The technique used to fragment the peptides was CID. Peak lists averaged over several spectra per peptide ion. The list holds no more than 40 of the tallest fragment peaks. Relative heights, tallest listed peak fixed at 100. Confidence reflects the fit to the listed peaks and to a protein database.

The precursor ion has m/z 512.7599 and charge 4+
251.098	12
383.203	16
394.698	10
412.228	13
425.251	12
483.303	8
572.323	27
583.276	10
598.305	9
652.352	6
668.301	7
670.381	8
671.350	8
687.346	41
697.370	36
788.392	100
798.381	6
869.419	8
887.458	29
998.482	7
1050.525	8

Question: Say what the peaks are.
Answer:
- y3, 425.251
- y4, 572.323
- y5, 687.346
- y6, 788.392
- y6++, 394.698
- y7, 887.458
- y8, 1050.525
- y9++, 583.276
- b3, 412.228
- b5, 697.370
- b7, 998.482
- int PWV, 383.203

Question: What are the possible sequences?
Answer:
1) KPWVWWDYVTDFHIR [confident]

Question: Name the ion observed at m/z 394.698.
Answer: The annotation at m/z 394.698 is y6++, which stands for the last 6 residues (TDFHIR), charge 2+.

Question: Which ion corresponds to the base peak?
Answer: The peak at m/z 788.392 comes from y6, that is, the last 6 residues (TDFHIR), charge 1+.

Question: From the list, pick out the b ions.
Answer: b3, b5 and b7.

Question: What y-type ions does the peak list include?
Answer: y3, y4, y5, y6, y7, y8 and y9.